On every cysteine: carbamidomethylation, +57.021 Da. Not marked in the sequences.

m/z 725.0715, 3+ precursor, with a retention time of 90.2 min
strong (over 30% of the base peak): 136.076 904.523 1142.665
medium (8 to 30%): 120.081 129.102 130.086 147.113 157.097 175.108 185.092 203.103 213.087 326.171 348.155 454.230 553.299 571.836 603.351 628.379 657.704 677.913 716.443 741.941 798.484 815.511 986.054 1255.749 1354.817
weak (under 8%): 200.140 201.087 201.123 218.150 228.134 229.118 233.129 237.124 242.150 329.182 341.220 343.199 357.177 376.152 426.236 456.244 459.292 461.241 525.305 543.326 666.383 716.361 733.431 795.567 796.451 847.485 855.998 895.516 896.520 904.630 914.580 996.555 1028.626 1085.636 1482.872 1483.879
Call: TTYPDIQVIGGNVVTRIQAK, almost certain, 99%
Modified residues: none | Molecular formula: C96H161N27O30 | Intensity explained: 90% | Observed mass: 2172.193 Da
Fragment assignments: 136.076 Imm-Y, 904.523 y17++, 1142.665 y11, 1255.749 y12, 213.087 int(PD), 185.092 b2-H2O, 553.299 int(PDIQV), 454.230 int(PDIQ), 628.379 y12++, 203.103 b2, 175.108 a2, 130.086 y1-NH3, 603.351 y17+++, 326.171 int(PDI), 348.155 b3-H2O, 129.102 y1-H2O, 1354.817 y13, 677.913 y13++, 986.054 y18++, 798.484 y15++, 815.511 y7, 716.443 y6, 147.113 y1, 741.941 y14++, 657.704 y18+++, 571.836 y11++, 733.431 y14-NH3++, 1085.636 y10, 855.998 y16++, 200.140 y2-H2O, 341.220 int(IQV), 218.150 y2, 666.383 int(PDIQVI), 914.580 y8, 456.244 int(DIQV), 376.152 int(YPD), 1483.879 y14 iso1, 229.118 int(DI), 242.150 int(IQ), 1482.872 y14, 228.134 int(QV), 357.177 int(DIQ), 847.485 y16-NH3++, 1028.626 y9, 459.292 y4, 201.123 y2-NH3, 543.326 y10++, 329.182 y3-NH3, 895.516 y17-H2O++

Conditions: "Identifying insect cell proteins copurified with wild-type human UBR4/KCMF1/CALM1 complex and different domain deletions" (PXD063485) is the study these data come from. Species: Trichoplusia ni. enzyme=trypsin. Recorded with HCD fragmentation (instrument: Orbitrap Exploris 480).